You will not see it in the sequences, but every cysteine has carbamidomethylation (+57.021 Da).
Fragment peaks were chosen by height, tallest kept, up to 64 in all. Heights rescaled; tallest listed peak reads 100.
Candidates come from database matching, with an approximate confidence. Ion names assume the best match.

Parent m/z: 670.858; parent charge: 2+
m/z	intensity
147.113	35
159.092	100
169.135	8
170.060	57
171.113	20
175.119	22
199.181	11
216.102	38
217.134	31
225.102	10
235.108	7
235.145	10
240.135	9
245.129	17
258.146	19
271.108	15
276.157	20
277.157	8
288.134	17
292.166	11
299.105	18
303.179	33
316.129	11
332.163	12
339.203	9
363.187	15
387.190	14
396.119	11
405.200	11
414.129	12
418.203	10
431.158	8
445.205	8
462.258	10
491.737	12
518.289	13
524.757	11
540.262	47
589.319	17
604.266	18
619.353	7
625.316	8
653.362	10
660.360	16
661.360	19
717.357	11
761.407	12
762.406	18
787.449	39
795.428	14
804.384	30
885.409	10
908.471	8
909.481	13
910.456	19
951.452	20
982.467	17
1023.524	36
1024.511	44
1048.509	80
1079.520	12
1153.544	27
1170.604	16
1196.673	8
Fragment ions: y1 = 147.11, b1 = 171.11, y2-H2O = 258.15, y2 = 276.16, y3 = 363.19, y4 = 462.26, y5 = 625.32, y7 = 795.43, y8 = 910.46, y9 = 1023.52, y10 = 1170.60
Interpretation: (+42.01)-KFLDGLYVSEK
Posterior probability: 90%
Elemental formula: C63H97N13O19
Cleavages seen: 9 of 10
Protein match: Large ribosomal subunit protein uL6 (RpL9, Q5UAT1)
Observed mass: 1339.701 Da
Residues whose order the peaks leave open: G5-L6

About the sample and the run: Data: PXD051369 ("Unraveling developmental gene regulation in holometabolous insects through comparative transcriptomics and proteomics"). The biological source of the sample is Bombyx mori. Conditions of this sample: material: whole animal; time: pupa, day 3 post-pupation; stage: pupa. Enzyme used for proteolysis: trypsin. Setup: Orbitrap Exploris 480, HCD.